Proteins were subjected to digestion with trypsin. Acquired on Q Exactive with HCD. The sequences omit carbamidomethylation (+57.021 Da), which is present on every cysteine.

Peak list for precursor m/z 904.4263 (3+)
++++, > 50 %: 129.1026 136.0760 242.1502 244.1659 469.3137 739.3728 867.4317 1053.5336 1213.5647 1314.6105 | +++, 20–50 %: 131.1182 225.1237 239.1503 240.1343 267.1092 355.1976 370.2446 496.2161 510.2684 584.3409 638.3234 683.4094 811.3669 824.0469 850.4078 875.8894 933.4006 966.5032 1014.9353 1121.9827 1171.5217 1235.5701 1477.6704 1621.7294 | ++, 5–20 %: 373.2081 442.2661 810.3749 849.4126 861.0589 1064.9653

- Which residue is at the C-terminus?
  Lysine, i.e. K.

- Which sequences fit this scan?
  IQKVDVYDEGSYTCSVQTQHEPK
Reliability: confident
Not ruled out: none close

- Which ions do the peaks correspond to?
  y1-H2O at 129.1026; Imm-Y at 136.0760; b2-NH3 at 225.1237; b2 at 242.1502; y2 at 244.1659; int(HE) at 267.1092; y3-H2O at 355.1976; b3 at 370.2446; y3 at 373.2081; int(KVDV) at 442.2661; b4 at 469.3137; int(TQHE) at 496.2161; y4 at 510.2684; b5 at 584.3409; y5 at 638.3234; b6 at 683.4094; y6 at 739.3728; y14++ at 811.3669; y21+++ at 824.0469; y7-NH3 at 850.4078; y7 at 867.4317; y15++ at 875.8894; y16++ at 933.4006; y8 at 966.5032; y17++ at 1014.9353; y9 at 1053.5336; y19++ at 1121.9827; y20++ at 1171.5217; y10 at 1213.5647; y21++ at 1235.5701; y11 at 1314.6105; y12 at 1477.6704; y14 at 1621.7294